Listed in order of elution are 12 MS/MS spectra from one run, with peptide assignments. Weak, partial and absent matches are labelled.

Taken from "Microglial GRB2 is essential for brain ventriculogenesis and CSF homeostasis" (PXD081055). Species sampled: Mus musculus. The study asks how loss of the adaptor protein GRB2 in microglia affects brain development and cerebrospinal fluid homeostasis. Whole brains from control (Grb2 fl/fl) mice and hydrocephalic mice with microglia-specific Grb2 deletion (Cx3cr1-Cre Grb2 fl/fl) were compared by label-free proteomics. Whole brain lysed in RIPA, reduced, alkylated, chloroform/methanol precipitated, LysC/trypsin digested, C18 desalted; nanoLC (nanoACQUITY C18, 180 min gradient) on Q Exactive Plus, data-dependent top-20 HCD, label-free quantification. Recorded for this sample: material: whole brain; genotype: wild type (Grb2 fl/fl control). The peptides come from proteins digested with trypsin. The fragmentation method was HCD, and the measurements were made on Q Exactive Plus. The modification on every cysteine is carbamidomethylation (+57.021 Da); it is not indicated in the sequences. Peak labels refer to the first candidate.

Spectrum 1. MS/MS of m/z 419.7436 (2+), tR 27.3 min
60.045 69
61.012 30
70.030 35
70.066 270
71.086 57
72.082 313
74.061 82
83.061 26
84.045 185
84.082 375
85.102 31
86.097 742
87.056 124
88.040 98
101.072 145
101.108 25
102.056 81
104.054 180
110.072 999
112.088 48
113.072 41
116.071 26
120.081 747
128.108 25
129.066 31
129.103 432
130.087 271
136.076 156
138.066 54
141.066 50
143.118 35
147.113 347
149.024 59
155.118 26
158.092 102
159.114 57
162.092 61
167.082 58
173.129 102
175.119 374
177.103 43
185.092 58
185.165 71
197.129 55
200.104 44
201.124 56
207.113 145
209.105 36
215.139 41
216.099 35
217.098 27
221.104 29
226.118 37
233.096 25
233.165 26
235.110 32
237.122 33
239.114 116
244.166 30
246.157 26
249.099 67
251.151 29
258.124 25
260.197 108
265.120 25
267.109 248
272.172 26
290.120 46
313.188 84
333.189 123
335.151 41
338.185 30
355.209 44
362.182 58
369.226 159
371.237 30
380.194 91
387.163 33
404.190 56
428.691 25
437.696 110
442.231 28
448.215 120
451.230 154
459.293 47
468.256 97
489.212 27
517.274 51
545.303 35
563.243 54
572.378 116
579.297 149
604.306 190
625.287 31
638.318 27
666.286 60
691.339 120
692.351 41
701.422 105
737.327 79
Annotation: 147.113: y1 +K, 260.197: y2 +L, 459.293: y4 +AQ, 572.378: y5 +L, 701.422: y6 +E, 267.109: b2 +HE, 380.194: b3 +L, 451.230: b4 +A, 226.118: b4^2+, 129.103: y1-18, 130.087: y1-17, 249.099: b2-18, 362.182: b3-18, 239.114: a2, 313.188: int LAQ, 442.231: int ELAQ, 84.045: E-18 immonium, 84.082: K-17 immonium, 86.097: L/I immonium, 101.072: Q immonium, 101.108: K immonium, 102.056: E immonium, 110.072: H immonium
Candidate: HELAQLK [99%]
From protein: Huntingtin-interacting protein 1-related protein (Hip1r, Q9JKY5); Residues whose order the peaks leave open: none
Probable co-eluting peptide: NASIHASMDSAR [z=3] - 175.119: y1, 246.157: y2, 333.189: y3, 448.215: y4, 666.286: y6, 737.327: y7

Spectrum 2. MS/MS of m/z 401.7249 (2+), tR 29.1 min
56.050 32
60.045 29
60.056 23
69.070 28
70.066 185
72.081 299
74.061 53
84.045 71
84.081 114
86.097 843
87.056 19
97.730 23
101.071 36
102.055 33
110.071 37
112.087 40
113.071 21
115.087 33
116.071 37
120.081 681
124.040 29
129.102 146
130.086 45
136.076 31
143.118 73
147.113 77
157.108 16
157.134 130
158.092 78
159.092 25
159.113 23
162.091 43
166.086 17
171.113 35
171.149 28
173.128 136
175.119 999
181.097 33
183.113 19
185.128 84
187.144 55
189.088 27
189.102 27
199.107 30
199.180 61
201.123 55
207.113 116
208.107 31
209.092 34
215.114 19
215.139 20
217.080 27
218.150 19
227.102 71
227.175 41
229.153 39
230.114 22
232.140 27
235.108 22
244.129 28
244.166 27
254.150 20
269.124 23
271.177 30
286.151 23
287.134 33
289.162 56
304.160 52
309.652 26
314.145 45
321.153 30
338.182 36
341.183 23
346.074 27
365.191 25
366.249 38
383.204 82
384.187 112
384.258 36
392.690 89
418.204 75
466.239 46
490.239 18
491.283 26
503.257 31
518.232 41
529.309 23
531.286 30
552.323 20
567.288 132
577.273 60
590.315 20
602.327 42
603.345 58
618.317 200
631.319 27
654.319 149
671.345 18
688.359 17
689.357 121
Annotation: 175.119: y1 +R, 232.140: y2 +G, 289.162: y3 +G, 418.204: y4 +E, 531.286: y5 +L, 618.317: y6 +S, 689.357: y7 +A, 185.128: b2 +IA, 157.108: y1-18, 158.092: y1-17, 215.114: y2-17, 671.345: y7-18, 254.150: b3-18, 157.134: a2, 244.166: a3, 60.045: S immonium, 84.045: E-18 immonium, 86.097: L/I immonium, 102.055: E immonium, 112.087: R-17 immonium
Candidate: IASLEGGR [98%]
From protein: Transmembrane protein 132A (Tmem132a, Q922P8); Residues whose order the peaks leave open: none

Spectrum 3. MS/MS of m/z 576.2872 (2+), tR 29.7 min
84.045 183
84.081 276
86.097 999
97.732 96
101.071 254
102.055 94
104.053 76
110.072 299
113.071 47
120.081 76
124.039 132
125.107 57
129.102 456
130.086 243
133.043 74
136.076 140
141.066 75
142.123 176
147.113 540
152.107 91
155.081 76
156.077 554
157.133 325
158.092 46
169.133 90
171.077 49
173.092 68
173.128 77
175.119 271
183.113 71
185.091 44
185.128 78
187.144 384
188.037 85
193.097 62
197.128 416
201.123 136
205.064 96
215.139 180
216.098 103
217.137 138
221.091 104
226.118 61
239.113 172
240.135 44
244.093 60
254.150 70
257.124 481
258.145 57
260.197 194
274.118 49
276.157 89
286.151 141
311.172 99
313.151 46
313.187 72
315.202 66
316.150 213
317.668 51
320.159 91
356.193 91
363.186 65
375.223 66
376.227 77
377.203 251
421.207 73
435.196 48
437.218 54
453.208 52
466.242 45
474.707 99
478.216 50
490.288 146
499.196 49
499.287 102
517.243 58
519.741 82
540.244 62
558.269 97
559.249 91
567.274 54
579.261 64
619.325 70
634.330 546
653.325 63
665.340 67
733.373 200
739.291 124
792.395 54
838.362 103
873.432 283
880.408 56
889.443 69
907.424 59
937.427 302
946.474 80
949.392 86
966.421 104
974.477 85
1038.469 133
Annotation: 147.113: y1 +K, 276.157: y2 +E, 377.203: y3 +T, 490.288: y4 +I, 619.325: y5 +E, 733.373: y6 +N, 880.408: y7 +M[Oxidation], 937.427: y8 +G, 1038.469: y9 +T, 519.741: y9^2+, 215.139: b2 +LT, 129.102: y1-18, 130.086: y1-17, 258.145: y2-18, 873.432: y8-64, 974.477: y9-64, 197.128: b2-18, 254.150: b3-18, 187.144: a2, 567.274: parent-18^2+, 84.045: E-18 immonium, 84.081: K-17 immonium, 86.097: L/I immonium, 102.055: E immonium, 104.053: M immonium
Candidate: LTGM[Oxidation]NEITEK [99%]
From protein: AP-3 complex subunit beta-2 (Ap3b2, Q9JME5); Residues whose order the peaks leave open: none

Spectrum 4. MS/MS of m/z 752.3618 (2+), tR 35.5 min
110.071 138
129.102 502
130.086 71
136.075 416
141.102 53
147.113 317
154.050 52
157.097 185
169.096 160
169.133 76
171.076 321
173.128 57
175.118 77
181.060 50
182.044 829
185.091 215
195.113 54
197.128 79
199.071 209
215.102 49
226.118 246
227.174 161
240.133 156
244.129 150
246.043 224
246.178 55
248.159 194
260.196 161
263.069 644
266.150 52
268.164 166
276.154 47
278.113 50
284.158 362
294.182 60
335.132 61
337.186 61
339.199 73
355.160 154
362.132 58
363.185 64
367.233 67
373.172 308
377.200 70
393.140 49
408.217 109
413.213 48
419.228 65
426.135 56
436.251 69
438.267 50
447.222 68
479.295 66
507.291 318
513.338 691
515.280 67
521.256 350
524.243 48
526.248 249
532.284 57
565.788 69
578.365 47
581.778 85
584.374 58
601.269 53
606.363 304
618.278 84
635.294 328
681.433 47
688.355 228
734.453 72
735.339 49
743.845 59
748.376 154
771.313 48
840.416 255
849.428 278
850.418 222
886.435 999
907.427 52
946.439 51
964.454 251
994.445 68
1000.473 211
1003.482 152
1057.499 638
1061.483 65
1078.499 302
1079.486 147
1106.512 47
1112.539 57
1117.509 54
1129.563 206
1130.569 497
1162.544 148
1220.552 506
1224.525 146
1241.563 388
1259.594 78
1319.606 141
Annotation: 175.118: y1 +R, 532.284: y5, 886.435: y8 +PQE, 1000.473: y9 +N, 1057.499: y10 +G, 1220.552: y11 +Y, 185.091: b2 +SP, 284.158: b3 +V, 447.222: b4 +Y, 618.278: b6 +GN, 266.150: b3-18, 157.097: a2, 419.228: a4, 743.845: parent-17^2+, 335.132: int YGN, 355.160: int PQE, 136.075: Y immonium
Candidate: SPVYGNPQETAQGR [99%]
From protein: Sorting nexin 25 (Snx25, E9Q1K0); Residues whose order the peaks leave open: S1-P2, P7-E9, T10-G13

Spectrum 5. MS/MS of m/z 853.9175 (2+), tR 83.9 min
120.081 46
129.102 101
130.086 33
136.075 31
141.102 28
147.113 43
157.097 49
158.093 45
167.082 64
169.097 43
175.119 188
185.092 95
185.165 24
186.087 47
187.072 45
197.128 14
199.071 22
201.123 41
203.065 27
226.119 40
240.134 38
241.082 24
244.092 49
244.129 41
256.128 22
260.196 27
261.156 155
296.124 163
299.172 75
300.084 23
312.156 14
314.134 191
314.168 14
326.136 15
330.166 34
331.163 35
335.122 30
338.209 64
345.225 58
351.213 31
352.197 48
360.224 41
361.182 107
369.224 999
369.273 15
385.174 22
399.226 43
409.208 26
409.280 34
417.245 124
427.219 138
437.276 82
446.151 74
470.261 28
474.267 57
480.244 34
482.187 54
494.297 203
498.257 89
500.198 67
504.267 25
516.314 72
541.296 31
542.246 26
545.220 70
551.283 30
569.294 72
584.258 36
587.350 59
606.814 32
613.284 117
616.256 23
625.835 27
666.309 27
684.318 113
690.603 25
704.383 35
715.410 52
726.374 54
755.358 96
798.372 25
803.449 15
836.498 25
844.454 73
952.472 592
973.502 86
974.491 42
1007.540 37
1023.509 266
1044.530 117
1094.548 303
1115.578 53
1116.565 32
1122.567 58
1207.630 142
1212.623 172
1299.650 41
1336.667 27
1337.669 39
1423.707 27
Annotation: 175.119: y1 +R, 369.224: y3 +PP, 726.374: y6 +LED, 952.472: y8 +PE, 1023.509: y9 +A, 1207.630: y11 +LA, 1336.667: y12 +E, 1423.707: y13 +S, 187.072: b2 +AD, 500.198: b5 +PSE, 613.284: b6 +L, 684.318: b7 +A, 755.358: b8 +A, 158.093: y1-17, 351.213: y3-18, 352.197: y3-17, 482.187: b5-18, 666.309: b7-18, 256.128: a3, 141.102: int AP-28, 157.097: int PS-28, 167.082: int PS-18, 169.097: int AP, 185.092: int PS, 240.134: int AAP, 296.124: int PSE-18, 312.156: int SEL-18, 314.134: int PSE, 314.168: int ELA, 330.166: int SEL, 427.219: int PSEL, 498.257: int PSELA, 569.294: int PSELAA, 584.258: int PELED, 1337.669: y12 isotope
Candidate: ADPSELAAPELEDPPR [99%]
From protein: Calcium uptake protein 3, mitochondrial (Micu3, Q9CTY5); Residues whose order the peaks leave open: A1-D2, P9-E10, L11-D13

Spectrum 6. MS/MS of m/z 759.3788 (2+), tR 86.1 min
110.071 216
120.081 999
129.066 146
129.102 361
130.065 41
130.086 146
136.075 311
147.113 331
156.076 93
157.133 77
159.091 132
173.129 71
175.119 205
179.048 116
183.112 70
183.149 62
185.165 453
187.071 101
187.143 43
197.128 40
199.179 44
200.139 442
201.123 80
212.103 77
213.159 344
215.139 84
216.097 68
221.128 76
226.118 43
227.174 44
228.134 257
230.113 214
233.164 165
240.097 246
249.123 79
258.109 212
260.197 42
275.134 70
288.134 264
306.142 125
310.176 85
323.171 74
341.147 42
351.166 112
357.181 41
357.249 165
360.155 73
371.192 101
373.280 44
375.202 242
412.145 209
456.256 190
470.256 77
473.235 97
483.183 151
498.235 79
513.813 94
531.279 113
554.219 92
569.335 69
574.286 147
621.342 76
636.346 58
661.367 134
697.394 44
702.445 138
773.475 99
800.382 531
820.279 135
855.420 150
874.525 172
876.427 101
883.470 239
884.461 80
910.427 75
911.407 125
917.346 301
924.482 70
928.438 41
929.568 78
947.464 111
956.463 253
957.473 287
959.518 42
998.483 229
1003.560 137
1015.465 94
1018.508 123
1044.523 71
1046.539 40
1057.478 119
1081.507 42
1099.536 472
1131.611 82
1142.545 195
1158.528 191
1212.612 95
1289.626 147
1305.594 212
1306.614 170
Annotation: 147.113: y1 +K, 310.176: y2 +Y, 473.235: y3 +Y, 574.286: y4 +T, 800.382: y6 +PE, 928.438: y7 +Q, 1057.478: y8 +E, 1158.528: y9 +T, 1305.594: y10 +F, 213.159: b2 +VL, 129.102: y1-18, 130.086: y1-17, 910.427: y7-18, 911.407: y7-17, 185.165: a2, 120.081: F immonium, 136.075: Y immonium
Candidate: VLFTEQPETYYK [99%]
From protein: Integrator complex subunit 1 (Ints1, Q6P4S8); Residues whose order the peaks leave open: V1-L2, P7-E8

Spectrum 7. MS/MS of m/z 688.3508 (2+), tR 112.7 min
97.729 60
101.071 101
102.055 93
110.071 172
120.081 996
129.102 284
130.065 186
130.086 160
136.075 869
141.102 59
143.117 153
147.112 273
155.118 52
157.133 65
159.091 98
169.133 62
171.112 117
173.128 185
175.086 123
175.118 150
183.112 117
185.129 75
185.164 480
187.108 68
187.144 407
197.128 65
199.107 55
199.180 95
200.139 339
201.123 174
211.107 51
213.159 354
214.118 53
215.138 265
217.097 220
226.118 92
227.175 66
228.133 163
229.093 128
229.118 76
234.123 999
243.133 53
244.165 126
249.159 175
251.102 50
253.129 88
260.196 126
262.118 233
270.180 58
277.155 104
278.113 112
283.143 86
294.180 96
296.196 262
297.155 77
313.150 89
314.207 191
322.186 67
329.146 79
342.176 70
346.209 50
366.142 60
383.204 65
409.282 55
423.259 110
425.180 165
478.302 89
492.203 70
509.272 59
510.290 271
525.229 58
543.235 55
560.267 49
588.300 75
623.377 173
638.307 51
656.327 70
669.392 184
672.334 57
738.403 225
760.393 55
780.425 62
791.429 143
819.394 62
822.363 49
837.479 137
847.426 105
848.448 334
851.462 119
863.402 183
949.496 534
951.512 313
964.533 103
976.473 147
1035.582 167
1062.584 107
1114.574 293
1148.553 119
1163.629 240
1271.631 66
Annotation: 147.112: y1 +K, 260.196: y2 +L, 423.259: y3 +Y, 510.290: y4 +S, 623.377: y5 +I, 738.403: y6 +D, 951.512: y8 +NV, 1114.574: y9 +Y, 262.118: b2 +NF, 425.180: b3 +Y, 129.102: y1-18, 130.086: y1-17, 234.123: a2, 329.146: int NVD, 120.081: F immonium, 136.075: Y immonium
Candidate: NFYNVDISYLK [99%]
From protein: Cathepsin B (Ctsb, P10605); Residues whose order the peaks leave open: N1-F2, N4-V5
Probable co-eluting peptide: IVTITGPTDAIFK [z=2] - 213.159: b2, 294.180: y2, 314.207: b3, 478.302: y4, 791.429: y7, 848.448: y8, 949.496: y9, 1062.584: y10, 1163.629: y11

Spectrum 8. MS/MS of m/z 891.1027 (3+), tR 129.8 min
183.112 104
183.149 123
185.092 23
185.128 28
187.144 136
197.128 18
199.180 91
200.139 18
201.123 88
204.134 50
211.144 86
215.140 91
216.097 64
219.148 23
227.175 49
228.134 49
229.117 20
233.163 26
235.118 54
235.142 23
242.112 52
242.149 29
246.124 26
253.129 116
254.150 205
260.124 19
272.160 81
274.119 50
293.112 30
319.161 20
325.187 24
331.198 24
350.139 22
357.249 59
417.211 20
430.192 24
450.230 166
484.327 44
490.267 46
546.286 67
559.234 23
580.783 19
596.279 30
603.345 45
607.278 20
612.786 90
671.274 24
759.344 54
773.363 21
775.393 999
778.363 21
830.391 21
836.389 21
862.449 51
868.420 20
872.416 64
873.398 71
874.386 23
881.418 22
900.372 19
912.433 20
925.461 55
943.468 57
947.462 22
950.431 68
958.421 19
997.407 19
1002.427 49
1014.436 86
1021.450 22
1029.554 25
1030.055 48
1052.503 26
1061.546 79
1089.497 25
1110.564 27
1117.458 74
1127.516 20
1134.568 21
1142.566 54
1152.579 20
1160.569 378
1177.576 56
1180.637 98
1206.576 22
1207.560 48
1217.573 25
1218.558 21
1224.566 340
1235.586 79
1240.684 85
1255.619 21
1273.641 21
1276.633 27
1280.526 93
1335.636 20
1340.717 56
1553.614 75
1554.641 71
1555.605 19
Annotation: 671.274: y5, 900.372: y7 +TQ, 1014.436: y8 +N, 1127.516: y9 +I, 1224.566: y10 +P, 612.786: y10^2+, 215.140: b2 +TI, 773.363: b7, 943.468: b9 +LG, 1235.586: b11 +YE, 607.278: y5-64, 836.389: y7-64, 950.431: y8-64, 997.407: y8-17, 1160.569: y10-64, 1206.576: y10-18, 1207.560: y10-17, 1276.633: y22-18^2+, 197.128: b2-18, 925.461: b9-18, 1089.497: b10-17, 1217.573: b11-18, 1218.558: b11-17, 187.144: a2
Candidate: TIIDNTDLGYEVLPINTQYEGM[Oxidation]R [90%]
From protein: Mitochondrial outer membrane protein SLC25A46 (Slc25a46, Q9CQS4); Residues whose order the peaks leave open: T1-I2, I3-D7, L8-G9, Y10-E11, V12-L13, T17-Q18, Y19-R23

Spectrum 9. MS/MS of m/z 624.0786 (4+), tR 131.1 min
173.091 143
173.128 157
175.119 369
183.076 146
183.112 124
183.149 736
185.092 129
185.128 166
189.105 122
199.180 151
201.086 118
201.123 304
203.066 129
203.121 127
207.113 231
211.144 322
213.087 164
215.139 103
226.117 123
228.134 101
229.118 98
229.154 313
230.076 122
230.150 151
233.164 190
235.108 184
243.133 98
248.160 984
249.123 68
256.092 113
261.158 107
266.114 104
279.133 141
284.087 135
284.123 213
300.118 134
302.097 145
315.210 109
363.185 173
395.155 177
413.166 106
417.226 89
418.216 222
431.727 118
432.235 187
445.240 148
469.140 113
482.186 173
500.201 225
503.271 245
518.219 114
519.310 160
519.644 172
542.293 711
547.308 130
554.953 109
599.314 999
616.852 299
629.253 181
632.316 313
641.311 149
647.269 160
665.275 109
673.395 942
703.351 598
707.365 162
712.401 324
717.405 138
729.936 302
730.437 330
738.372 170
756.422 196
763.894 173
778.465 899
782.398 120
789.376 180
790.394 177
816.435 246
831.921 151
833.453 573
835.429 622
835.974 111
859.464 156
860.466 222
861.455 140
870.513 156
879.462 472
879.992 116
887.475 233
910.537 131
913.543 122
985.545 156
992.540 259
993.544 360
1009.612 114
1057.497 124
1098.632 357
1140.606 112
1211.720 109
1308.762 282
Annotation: 248.160: y2 +TK, 363.185: y3 +D, 547.308: y5 +AL, 717.405: y7 +AV, 913.543: y9 +PV, 616.852: y11^2+ +YR, 673.395: y12^2+ +L, 729.936: y13^2+ +I, 778.465: y14^2+ +P, 519.310: y14^3+, 835.974: y15^2+ +D, 201.086: b2 +EA, 665.275: b6, 230.150: y2-18, 183.076: b2-18, 284.123: b3-18, 413.166: b4-18, 500.201: b5-18, 647.269: b6-18, 173.091: a2, 300.118: int SDP, 417.226: int YRP, 519.644: y14^3+ isotope, 730.437: y13^2+ isotope
Candidate: EATESFASDPILYRPVAVALDTK [99%]
From protein: Pyruvate kinase PKM (Pkm, P52480); Residues whose order the peaks leave open: E1-A2, T3-F6, A7-S8, Y13-R14, P15-V16, A17-V18, A19-L20, T22-K23

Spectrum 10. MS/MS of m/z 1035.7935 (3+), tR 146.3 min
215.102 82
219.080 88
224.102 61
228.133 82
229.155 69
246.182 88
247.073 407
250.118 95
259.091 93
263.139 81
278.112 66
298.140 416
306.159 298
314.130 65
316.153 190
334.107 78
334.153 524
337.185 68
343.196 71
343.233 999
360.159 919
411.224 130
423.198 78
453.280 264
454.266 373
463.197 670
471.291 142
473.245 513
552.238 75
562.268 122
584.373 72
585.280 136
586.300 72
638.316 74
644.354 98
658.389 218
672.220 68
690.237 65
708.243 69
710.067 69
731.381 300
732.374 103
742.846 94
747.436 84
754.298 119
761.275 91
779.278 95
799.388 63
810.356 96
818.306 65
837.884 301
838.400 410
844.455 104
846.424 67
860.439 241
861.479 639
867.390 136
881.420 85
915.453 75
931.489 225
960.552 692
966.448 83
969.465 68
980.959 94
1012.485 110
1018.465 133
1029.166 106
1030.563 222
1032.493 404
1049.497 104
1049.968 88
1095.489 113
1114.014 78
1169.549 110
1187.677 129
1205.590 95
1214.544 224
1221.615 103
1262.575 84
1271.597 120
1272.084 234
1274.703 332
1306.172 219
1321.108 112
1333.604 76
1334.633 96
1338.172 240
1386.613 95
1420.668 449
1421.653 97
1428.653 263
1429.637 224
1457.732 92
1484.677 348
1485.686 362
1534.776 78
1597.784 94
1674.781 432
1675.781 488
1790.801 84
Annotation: 246.182: y2 +VK, 343.233: y3 +P, 471.291: y4 +Q, 584.373: y5 +I, 747.436: y6 +Y, 861.479: y7 +N, 960.552: y8 +V, 1187.677: y10 +NL, 1274.703: y11 +S, 1534.776: y13 +EM, 708.243: b7, 779.278: b8 +A, 229.155: y2-17, 453.280: y4-18, 454.266: y4-17, 844.455: y7-17, 690.237: b7-18, 761.275: b8-18, 818.306: b9-18, 278.112: a3, 334.107: int SMD
Candidate: SSMDEGTAGSEAM[Oxidation]ATEEMSNLVNYIQPVK [55%]; alternatively SSMDEGTAGSEAMATEEM[Oxidation]SNLVNYIQPVK [30%]

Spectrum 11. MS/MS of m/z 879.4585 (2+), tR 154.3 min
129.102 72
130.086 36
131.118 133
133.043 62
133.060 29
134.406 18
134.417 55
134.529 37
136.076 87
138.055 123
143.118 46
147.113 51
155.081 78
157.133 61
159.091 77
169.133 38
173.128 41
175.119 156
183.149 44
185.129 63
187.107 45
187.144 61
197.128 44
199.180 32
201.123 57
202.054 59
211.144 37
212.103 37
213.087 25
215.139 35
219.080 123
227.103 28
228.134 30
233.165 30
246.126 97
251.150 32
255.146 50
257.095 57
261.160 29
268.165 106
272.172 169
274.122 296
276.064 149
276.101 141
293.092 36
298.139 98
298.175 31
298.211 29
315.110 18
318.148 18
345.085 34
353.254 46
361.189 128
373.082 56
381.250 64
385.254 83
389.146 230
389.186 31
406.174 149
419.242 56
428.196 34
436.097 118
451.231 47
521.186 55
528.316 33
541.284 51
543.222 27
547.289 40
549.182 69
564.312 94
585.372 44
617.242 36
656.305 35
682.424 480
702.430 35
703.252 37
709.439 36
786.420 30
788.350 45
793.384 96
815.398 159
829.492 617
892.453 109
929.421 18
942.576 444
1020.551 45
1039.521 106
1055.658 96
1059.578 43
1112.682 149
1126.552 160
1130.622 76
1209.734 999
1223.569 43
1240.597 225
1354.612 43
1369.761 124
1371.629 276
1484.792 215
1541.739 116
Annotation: 175.119: y1 +R, 272.172: y2 +P, 385.254: y3 +L, 585.372: y5 +SL, 682.424: y6 +P, 829.492: y7 +F, 942.576: y8 +I, 1055.658: y9 +L, 1112.682: y10 +G, 1209.734: y11 +P, 1369.761: y12 +C, 1484.792: y13 +D, 274.122: b2 +LC, 389.146: b3 +D, 549.182: b4 +C, 703.252: b6 +PG, 929.421: b8 +LI, 255.146: y2-17, 246.126: a2, 521.186: a4, 155.081: int PG, 173.128: int SL-28, 183.149: int LP-28, 201.123: int SL, 211.144: int LP, 233.165: int IF-28, 261.160: int IF, 268.165: int PGL, 276.064: int CD, 298.175: int PSL, 315.110: int CPG, 381.250: int PGLI, 428.196: int CPGL, 436.097: int CDC, 528.316: int PGLIF, 133.043: C(cam) immonium
Candidate: LCDCPGLIFPSLLPR [99%]
From protein: Guanine nucleotide-binding protein-like 1 (Gnl1, P36916); Residues whose order the peaks leave open: L1-C2, S11-L12

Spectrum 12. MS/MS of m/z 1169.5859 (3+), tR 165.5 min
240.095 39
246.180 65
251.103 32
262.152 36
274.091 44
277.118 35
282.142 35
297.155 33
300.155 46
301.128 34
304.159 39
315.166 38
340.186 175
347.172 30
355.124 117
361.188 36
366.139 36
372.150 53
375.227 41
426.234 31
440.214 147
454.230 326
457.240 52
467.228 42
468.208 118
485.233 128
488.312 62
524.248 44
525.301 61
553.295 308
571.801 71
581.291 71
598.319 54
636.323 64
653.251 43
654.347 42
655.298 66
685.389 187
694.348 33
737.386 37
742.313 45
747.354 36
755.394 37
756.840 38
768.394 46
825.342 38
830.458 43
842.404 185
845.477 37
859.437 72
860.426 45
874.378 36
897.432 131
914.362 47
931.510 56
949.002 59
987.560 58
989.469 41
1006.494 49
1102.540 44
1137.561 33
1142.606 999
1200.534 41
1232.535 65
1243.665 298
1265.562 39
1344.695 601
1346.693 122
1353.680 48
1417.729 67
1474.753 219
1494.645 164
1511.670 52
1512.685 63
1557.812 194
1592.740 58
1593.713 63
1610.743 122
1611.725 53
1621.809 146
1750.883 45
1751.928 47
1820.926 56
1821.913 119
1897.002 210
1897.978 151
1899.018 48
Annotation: 246.180: y2 +VK, 375.227: y3 +E, 488.312: y4 +L, 830.458: y7 +NEV, 1142.606: y10 +PSQ, 571.801: y10^2+, 1243.665: y11 +T, 1344.695: y12 +T, 1557.812: y14 +NV, 1897.002: y17 +PEI, 949.002: y17^2+, 372.150: b3 +QEN, 485.233: b4 +I, 598.319: b5 +I, 859.437: b7 +NF, 1006.494: b8 +F, 1511.670: b12, 1610.743: b13 +V, 240.095: b2-18, 355.124: b3-17, 467.228: b4-18, 468.208: b4-17, 581.291: b5-17, 694.348: b6-18, 842.404: b7-17, 989.469: b8-17, 1232.535: b10-18, 1494.645: b12-17, 1592.740: b13-18, 1593.713: b13-17, 457.240: a4, 277.118: int FE, 297.155: int NVT-18, 300.155: int TTP, 315.166: int NVT, 340.186: int PEI, 361.188: int NFV, 454.230: int PEIN, 553.295: int PEINV, 654.347: int PEINVT, 1512.685: b12 isotope
Candidate: QENIINFFEDNFVPEINVTTPSQNEVLEVK [99%]
Residues whose order the peaks leave open: Q1-N3, N6-F7, E9-F12, P14-I16, N17-V18, P21-Q23, N24-V26, V29-K30